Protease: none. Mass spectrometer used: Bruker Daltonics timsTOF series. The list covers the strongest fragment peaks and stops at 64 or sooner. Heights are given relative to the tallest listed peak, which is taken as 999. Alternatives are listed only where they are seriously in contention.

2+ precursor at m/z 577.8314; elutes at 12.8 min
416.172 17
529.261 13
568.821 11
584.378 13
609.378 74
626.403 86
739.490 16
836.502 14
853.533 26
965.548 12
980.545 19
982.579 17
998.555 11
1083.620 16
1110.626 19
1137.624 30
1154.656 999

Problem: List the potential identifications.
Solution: ATENIPVVRR, probability 0.99

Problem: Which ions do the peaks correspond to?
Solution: [(1154.656, "prec"), (626.403, "y5"), (609.378, "y5-NH3"), (853.533, "y7"), (980.545, "b9"), (982.579, "y8"), (416.172, "b4"), (1083.620, "y9"), (739.490, "y6"), (836.502, "y7-NH3"), (529.261, "b5"), (965.548, "y8-NH3"), (568.821, "prec-H2O^2")]

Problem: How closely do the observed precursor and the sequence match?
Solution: The calculated value is m/z 577.8357, and the resulting error is -7.4 ppm.